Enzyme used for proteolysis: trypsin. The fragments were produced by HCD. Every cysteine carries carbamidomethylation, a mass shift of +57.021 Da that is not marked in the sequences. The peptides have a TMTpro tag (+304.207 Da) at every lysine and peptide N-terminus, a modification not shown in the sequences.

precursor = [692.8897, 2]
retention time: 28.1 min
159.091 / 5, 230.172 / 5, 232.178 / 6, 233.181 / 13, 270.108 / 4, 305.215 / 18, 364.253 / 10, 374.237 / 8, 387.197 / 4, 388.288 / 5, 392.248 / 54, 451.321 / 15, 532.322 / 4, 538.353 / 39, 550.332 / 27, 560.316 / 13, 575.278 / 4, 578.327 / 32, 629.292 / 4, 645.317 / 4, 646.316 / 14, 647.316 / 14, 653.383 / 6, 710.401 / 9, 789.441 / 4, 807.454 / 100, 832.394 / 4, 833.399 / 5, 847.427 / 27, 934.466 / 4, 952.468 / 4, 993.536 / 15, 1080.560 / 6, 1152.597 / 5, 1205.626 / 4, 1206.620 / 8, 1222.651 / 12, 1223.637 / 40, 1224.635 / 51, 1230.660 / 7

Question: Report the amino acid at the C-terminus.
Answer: Lysine [K].

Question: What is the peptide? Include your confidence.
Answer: SWPGDSK [0.99]

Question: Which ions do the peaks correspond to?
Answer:
- 451.321: y1
- 538.353: y2
- 653.383: y3
- 710.401: y4
- 807.454: y5
- 993.536: y6
- 392.248: b1
- 578.327: b2
- 847.427: b5
- 934.466: b6
- 789.441: y5-H2O
- 560.316: b2-H2O
- 364.253: a1
- 550.332: a2
- 270.108: internal-PGD
- 159.091: immonium W
- 305.215: whole tag